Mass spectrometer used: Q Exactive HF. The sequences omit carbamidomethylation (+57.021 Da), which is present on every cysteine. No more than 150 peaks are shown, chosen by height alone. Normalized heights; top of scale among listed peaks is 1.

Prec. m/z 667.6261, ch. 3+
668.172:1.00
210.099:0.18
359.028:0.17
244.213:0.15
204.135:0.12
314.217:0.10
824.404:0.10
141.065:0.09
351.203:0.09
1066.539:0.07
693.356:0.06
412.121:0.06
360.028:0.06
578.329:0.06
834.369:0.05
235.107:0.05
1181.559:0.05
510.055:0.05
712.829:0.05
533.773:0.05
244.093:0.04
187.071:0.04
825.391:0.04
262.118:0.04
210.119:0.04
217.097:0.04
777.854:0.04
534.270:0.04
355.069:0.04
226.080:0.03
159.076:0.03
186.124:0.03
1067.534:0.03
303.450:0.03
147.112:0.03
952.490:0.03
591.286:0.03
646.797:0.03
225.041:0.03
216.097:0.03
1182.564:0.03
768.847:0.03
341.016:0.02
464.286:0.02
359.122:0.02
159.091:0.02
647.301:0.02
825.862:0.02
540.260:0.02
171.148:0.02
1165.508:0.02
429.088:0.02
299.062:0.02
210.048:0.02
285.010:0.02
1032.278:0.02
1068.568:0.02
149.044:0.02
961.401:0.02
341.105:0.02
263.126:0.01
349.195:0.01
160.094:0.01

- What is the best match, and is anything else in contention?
  ADFNENEN[Deamidated]NKMDNLFGK [fairly high, 85%]; or ADFNENENN[Deamidated]KMDNLFGK [very low, 10%]
Localization is not certain.

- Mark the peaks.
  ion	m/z
y2	204.135
y7	824.404
y3	351.203
y9	1066.539
y6	693.356
y5	578.329
y14++	834.369
y10	1181.559
y12++	712.829
y9++	533.773
b2	187.071
y9++ isotope	534.270
a2	159.076
y2-H2O	186.124
y9 isotope	1067.534
y1	147.112
y8	952.490
y10++	591.286
y11-H2O++	646.797
y10 isotope	1182.564
y4	464.286
internal NEN[Deamidated]	359.122
y11-H2O++ isotope	647.301
internal NEN[Deamidated]-H2O	341.105

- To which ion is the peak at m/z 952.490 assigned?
  The peak at m/z 952.490 is assigned to y8, which represents the last 8 residues (KMDNLFGK), charge 1+.